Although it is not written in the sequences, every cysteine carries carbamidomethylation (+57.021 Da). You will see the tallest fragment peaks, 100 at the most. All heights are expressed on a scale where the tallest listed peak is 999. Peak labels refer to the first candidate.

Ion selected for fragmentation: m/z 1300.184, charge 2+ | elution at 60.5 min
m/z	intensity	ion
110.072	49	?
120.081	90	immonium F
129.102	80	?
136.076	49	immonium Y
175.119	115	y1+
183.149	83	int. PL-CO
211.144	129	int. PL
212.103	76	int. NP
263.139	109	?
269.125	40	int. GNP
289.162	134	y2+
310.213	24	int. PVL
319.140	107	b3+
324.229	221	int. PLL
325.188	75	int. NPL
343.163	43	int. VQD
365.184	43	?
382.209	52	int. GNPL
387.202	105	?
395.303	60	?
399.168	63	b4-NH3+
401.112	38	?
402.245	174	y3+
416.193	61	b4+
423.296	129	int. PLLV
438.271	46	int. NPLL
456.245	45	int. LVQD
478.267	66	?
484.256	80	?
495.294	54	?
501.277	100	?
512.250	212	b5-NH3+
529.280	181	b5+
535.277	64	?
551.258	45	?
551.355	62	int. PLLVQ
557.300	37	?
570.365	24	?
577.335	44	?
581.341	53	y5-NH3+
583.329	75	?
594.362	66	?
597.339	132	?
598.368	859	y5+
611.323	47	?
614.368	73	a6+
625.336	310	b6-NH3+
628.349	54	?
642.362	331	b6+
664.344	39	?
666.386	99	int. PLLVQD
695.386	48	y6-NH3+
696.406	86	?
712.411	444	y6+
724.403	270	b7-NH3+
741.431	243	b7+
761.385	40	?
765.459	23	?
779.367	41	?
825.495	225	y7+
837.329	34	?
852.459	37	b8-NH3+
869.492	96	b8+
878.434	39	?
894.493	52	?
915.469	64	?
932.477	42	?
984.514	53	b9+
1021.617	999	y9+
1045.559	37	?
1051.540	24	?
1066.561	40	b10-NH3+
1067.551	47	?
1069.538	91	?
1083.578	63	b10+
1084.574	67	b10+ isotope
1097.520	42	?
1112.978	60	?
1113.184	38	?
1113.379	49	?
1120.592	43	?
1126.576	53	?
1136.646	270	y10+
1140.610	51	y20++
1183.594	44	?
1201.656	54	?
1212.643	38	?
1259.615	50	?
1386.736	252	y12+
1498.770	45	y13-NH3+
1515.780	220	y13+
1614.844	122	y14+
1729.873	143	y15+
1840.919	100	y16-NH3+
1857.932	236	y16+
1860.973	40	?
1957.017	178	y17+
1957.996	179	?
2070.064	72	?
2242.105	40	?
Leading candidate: FGNPLLVQDVESYDPVLNPVLNR via the M+1 peak
Confidence: fairly high
Molecular formula: C118H184N30O36 | Calculated mass: 2597.3490 Da | Matched intensity: 74% | Bond coverage: 17 of 22 | Protein match: Cytoplasmic dynein 1 heavy chain 1 (DYNC1H1, Q14204) | Location: 3629-3651 | Residues the ladder does not order: F1-N3, S12-Y13, P15-V16, P19-V20

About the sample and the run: Sampled organism(s): Homo sapiens. Protease used: trypsin. Fragmentation = HCD.